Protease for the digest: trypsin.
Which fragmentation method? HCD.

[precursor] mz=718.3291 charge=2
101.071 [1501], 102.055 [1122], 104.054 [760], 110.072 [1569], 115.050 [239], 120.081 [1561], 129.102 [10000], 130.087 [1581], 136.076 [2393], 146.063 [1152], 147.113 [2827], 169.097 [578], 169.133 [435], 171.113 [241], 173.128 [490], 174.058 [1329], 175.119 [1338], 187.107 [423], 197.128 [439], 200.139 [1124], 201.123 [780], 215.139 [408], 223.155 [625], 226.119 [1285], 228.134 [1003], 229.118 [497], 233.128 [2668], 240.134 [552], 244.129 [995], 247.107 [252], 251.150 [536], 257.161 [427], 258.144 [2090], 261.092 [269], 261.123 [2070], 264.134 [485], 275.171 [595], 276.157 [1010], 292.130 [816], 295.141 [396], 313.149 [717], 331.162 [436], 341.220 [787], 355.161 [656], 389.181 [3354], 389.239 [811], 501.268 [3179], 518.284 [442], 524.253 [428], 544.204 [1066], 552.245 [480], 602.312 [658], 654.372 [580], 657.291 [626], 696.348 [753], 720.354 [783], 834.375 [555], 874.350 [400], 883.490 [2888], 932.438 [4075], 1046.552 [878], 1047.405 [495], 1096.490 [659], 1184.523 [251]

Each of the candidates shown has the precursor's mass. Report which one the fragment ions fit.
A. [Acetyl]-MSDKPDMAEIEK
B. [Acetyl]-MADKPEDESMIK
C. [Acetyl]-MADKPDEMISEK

A: [Acetyl]-MSDKPDMAEIEK.

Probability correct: 99%
Assignments:
- Imm-E, 102.055
- Imm-M, 104.054
- y1-H2O+, 129.102
- y1-NH3+, 130.087
- a1+, 146.063
- y1+, 147.113
- b1+, 174.058
- y2-H2O+, 258.144
- b2+, 261.092
- y2+, 276.157
- int SDK-H2O, 313.149
- int SDK, 331.162
- y3+, 389.239
- y4+, 518.284
- int PDMAE, 544.204
- int PDMAEI, 657.291
- y6+, 720.354
- y8+, 932.438
- b9+, 1047.405